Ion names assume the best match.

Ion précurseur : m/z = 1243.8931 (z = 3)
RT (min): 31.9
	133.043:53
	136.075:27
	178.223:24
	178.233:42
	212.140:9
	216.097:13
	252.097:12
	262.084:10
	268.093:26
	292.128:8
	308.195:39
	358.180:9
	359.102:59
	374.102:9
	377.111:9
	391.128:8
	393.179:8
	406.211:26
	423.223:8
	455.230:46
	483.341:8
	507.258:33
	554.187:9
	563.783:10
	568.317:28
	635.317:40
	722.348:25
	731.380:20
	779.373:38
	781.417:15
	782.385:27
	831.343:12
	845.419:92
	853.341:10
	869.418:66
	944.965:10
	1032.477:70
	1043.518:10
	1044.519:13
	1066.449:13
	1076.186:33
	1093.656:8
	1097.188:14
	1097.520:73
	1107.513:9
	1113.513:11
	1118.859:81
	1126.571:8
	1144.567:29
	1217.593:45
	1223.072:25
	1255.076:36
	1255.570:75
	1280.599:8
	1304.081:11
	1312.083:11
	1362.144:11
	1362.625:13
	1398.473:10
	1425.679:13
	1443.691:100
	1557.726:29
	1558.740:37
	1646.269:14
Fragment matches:
- 406.211: y3
- 507.258: y4
- 635.317: y6
- 782.385: y7
- 869.418: y8
- 1032.477: y9
- 1217.593: y11
- 1443.691: y13
- 722.348: y13++
- 1557.726: y14
- 779.373: y14++
- 1255.076: y22++
- 1312.083: y23++
- 377.111: b3
- 831.343: b7
- 1425.679: y13-H2O
- 1223.072: y22-CH4SO++
- 359.102: b3-H2O
- 292.128: internal-SFG
- 308.195: internal-PPL
- 358.180: internal-PLM[Oxidation]
- 391.128: internal-QM[Oxidation]D
- 393.179: internal-TYQ
- 455.230: internal-PPLM[Oxidation]
- 554.187: internal-YQM[Oxidation]D
- 568.317: internal-PPLM[Oxidation]L
- 731.380: internal-PPLM[Oxidation]LY
- 133.043: immonium C(cam)
- 136.075: immonium Y
- 1255.570: y22++ isotope
- 1558.740: y14 isotope
Rank 1: DTC[Carbamidomethyl]PPLM[Oxidation]LYNPTTYQM[Oxidation]DVNPEGKYSFGATC[Carbamidomethyl]VK (confidence 0.90)
Modifications: carbamidomethylation on C3, oxidation on M7, oxidation on M16 and carbamidomethylation on C30
Chemical formula: C162H245N39O54S4
Calculated mass: 3728.6507 Da
Precursor mass error: +1.8 ppm
Share of listed intensity explained: 61%
Cleavages seen: 13 of 31
Neutral mass: 3728.657 Da
Order not fixed by the main ion series: D1-C3, P4-M7, L8-Y9, P11-V18, P20-E21, G22-K23, G27-A28, C30-K32

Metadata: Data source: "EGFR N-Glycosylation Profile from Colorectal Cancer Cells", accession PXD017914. Organism(s): Homo sapiens. Sample conditions: material: EGFR immunoprecipitate from colorectal cancer cells (in-gel digest); extract: EGFR immunoprecipitation, ~170 kDa gel band. Cleavage enzyme: trypsin. Fragmentation: HCD; instrument: Orbitrap Fusion.